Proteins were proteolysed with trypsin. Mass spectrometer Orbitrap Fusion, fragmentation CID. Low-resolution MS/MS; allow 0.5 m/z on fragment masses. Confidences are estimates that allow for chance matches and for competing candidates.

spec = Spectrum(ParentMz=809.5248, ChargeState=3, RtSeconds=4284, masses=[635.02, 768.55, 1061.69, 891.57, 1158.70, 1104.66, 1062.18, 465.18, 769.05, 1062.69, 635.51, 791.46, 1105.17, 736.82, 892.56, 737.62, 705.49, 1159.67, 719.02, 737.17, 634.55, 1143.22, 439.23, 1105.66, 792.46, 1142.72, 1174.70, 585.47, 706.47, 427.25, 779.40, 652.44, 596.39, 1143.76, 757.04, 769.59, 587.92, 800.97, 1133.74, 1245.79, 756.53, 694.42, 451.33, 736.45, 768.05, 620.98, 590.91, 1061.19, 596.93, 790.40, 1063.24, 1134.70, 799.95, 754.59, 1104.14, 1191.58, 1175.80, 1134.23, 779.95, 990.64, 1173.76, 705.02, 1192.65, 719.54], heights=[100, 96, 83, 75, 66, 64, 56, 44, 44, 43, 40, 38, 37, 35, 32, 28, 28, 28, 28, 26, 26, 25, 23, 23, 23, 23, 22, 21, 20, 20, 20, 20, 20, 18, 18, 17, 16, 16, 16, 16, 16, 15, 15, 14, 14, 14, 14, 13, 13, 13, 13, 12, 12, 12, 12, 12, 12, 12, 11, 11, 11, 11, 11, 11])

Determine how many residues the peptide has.
Residues: 11.

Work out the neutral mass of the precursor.
2425.553 Da, which is the difference m/z − 1.00728 multiplied by 3.

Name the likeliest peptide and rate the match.
[+304.2054]-K[+304.2054]K[+304.2054]VPAVPETLK[+304.2054]
ID confidence: 99%

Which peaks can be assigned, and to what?
* 451.33 = y1
* 585.47 = b2^2+
* 635.02 = b3^2+
* 719.02 = b5^2+
* 768.55 = b6^2+
* 891.57 = y5
* 892.56 = y5 iso1
* 990.64 = y6
* 1061.69 = y7
* 1158.70 = y8
* 1159.67 = y8 iso1